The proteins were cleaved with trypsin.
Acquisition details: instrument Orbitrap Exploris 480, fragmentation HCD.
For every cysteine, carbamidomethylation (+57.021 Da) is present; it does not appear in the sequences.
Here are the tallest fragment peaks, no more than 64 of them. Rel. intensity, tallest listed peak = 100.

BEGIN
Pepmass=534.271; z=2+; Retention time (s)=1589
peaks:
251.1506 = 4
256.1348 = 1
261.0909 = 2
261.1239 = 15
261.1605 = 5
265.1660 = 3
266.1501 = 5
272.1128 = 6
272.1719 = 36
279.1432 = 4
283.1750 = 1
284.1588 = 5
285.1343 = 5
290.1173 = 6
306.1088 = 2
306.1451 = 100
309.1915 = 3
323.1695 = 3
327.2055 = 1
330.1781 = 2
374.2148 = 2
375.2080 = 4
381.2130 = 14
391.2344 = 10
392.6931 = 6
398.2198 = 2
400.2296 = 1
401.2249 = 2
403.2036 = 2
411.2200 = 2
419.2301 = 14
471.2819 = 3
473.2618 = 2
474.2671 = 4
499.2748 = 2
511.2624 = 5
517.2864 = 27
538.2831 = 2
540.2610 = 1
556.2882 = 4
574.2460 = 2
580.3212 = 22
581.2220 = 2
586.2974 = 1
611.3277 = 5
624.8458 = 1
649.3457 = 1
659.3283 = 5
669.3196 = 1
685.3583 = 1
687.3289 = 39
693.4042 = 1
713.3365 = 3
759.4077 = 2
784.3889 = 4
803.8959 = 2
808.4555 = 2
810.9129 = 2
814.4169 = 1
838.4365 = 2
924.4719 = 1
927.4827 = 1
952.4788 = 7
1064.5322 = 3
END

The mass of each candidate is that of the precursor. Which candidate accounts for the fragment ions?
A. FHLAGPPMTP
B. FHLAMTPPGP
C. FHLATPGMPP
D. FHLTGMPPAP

It is D, FHLTGMPPAP. Looking at matched b and y ions, we get 3 for A, 3 for B, 3 for C and 10 for D.

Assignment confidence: almost certain, 99%
Annotation:
266.1501,y3-H2O
284.1588,y3
285.1343,b2
290.1173,int(TGM)
381.2130,y4
392.6931,b7++
398.2198,b3
403.2036,int(LTGM)
499.2748,b4
538.2831,b5-H2O
556.2882,b5
669.3196,b6-H2O
687.3289,b6
784.3889,b7
924.4719,a9
952.4788,b9